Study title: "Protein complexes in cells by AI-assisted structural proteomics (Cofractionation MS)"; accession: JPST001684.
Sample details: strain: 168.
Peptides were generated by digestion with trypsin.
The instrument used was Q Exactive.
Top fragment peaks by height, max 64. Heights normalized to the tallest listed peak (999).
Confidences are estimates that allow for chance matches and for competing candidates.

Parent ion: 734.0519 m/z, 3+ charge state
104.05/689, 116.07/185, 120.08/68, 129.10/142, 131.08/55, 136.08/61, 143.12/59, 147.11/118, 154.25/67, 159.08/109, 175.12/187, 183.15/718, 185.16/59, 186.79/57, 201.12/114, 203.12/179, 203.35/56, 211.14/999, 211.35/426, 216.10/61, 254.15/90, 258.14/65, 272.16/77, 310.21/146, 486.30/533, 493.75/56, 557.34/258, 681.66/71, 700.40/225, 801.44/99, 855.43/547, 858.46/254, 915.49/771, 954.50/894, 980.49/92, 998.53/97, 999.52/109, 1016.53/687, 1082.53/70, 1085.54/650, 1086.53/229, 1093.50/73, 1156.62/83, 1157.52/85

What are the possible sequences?
VIQRGDADVMVTGGTE(+14.02)APLTR
Probability: 90%

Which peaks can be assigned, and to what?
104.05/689 [imm(M)], 116.07/185 [?], 120.08/68 [?], 129.10/142 [?], 131.08/55 [internal-TG-CO], 136.08/61 [?], 143.12/59 [?], 147.11/118 [?], 154.25/67 [?], 159.08/109 [internal-TG], 175.12/187 [y1+], 183.15/718 [internal-PL-CO], 185.16/59 [a2+], 186.79/57 [?], 201.12/114 [internal-VT], 203.12/179 [?], 203.35/56 [?], 211.14/999 [internal-PL], 211.35/426 [?], 216.10/61 [internal-TGG], 254.15/90 [?], 258.14/65 [internal-VTG], 272.16/77 [?], 310.21/146 [?], 486.30/533 [y4+], 493.75/56 [?], 557.34/258 [y5+], 681.66/71 [?], 700.40/225 [y6+], 801.44/99 [y7+], 855.43/547 [b8+], 858.46/254 [y8+], 915.49/771 [y9+], 954.50/894 [b9+], 980.49/92 [?], 998.53/97 [y10-H2O+], 999.52/109 [y10-NH3+], 1016.53/687 [y10+], 1082.53/70 [?], 1085.54/650 [b10+], 1086.53/229 [?], 1093.50/73 [?], 1156.62/83 [?], 1157.52/85 [?]

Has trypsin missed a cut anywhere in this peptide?
The number of missed sites is 1: after R4.